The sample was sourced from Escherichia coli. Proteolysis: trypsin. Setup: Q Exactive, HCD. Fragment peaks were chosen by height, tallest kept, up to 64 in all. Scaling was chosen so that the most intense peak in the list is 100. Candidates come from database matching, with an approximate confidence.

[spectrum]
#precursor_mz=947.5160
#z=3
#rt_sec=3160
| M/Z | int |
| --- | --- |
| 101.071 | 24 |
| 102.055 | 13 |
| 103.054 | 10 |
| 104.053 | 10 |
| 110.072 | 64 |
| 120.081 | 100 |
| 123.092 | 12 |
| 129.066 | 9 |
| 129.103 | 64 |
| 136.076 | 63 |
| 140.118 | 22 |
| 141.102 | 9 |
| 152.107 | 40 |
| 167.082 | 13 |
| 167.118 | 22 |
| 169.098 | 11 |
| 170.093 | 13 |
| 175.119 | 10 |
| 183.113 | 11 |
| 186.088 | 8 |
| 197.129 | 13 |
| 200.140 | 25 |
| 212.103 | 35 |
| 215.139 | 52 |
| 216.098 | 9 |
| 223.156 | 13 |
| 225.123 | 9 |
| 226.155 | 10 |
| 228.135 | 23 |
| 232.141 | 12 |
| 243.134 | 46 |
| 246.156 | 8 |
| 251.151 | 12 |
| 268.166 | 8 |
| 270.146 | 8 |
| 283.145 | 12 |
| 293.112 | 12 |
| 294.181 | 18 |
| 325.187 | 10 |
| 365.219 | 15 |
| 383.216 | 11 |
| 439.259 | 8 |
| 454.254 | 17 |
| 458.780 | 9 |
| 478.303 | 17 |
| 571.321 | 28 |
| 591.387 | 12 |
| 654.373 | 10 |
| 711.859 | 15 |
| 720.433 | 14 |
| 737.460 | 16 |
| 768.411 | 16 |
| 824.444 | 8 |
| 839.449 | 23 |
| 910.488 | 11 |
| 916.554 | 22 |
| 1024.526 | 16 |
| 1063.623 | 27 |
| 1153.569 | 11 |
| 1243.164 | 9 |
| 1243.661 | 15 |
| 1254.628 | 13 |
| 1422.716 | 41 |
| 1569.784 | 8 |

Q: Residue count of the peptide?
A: Length: 26 residues.

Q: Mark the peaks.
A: y1 +R = 175.119, y2 +A = 246.156, y3 +H = 383.216, y4 +A = 454.254, y6 +TV = 654.373, y7 +N = 768.411, y8 +A = 839.449, y9 +A = 910.488, y10 +N = 1024.526, y11 +E = 1153.569, y12 +T = 1254.628, y14 +PA = 1422.716, y14^2+ = 711.859, y15 +F = 1569.784, y23^2+ = 1243.164, b2 +EL = 243.134, b7 = 720.433, b2-18 = 225.123, a1 = 102.055, a2 = 215.139, PA-28 internal = 141.102, PA internal = 169.098, NA internal = 186.088, PV internal = 197.129, NT internal = 216.098, PVA internal = 268.166, PAT internal = 270.146, PPV internal = 294.181, PPVA internal = 365.219, LEK(cr) internal = 439.259, PPVAL internal = 478.303, PPVALL internal = 591.387, imm H = 110.072, imm F = 120.081, y23^2+ isotope = 1243.661

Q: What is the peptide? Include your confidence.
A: ELLPPVALLEK(cr)FPATENAANTVAHAR (0.99)

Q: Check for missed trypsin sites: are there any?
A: There are none.